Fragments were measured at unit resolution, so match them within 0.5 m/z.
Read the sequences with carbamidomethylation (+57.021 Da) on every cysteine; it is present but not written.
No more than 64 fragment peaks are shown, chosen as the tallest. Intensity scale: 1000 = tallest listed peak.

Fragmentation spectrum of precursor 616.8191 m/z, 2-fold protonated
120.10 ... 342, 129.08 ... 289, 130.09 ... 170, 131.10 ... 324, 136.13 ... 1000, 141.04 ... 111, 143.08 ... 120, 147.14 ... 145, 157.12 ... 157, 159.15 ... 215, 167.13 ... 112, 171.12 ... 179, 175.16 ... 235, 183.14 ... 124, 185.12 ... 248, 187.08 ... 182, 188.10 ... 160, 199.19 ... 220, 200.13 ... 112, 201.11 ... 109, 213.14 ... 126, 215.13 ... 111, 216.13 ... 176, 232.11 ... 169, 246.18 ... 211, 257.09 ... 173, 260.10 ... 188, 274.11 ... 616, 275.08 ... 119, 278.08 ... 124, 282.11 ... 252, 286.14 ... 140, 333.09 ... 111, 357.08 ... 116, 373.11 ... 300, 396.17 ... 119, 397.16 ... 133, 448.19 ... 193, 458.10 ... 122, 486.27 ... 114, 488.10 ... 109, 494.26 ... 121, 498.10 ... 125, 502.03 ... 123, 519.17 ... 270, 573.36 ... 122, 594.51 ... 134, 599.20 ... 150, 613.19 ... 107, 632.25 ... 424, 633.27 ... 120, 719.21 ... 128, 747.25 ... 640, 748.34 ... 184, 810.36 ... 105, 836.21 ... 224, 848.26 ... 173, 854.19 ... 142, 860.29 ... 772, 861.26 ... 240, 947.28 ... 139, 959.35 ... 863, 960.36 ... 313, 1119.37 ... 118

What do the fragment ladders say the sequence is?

A precursor at m/z 616.8191 with charge 2+ means a neutral mass of 1231.624 Da.

With water plus a proton (19.018) as the starting point, the y ladder from the C-terminus reads:
y1 175.16: +156.14 = R
y(n) 448.19: +273.03 = a gap (could be C(+57.02) + L/I, or S + W, in either order)
y(n) 519.17: +70.98 = A
y(n) 632.25: +113.08 = L/I
y(n) 747.25: +115.00 = D
y(n) 860.29: +113.04 = L/I
y(n) 959.35: +99.06 = V
y(n) 1119.37: +160.02 = C(+57.02)
Delta (MH+ - last y): 113.26 = L/I

b-ion ladder, read starting at the N-terminus, from a single proton (1.007):
b2 274.11: +273.10 = a gap (could be C(+57.02) + L/I, or S + W, in either order)
b3 373.11: +99.00 = V
b4 486.27: +113.16 = L/I

That gives LCVLDLA(273.03 Da)R; these steps do not settle the rest. Mass does not tell L from I, so L stands for either.

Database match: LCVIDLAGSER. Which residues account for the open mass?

The gap of 273.03 is GSE, calculated 273.096.
Total: 1231.623 Da calculated, 1231.624 Da from the precursor.

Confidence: 99%
What each peak is: 175.16 -> y1, 448.19 -> y4, 519.17 -> y5, 260.10 -> y5^2, 632.25 -> y6, 747.25 -> y7, 860.29 -> y8, 959.35 -> y9, 1119.37 -> y10, 274.11 -> b2, 373.11 -> b3, 486.27 -> b4, 157.12 -> y1-H2O, 633.27 -> y6 iso1, 748.34 -> y7 iso1, 861.26 -> y8 iso1, 960.36 -> y9 iso1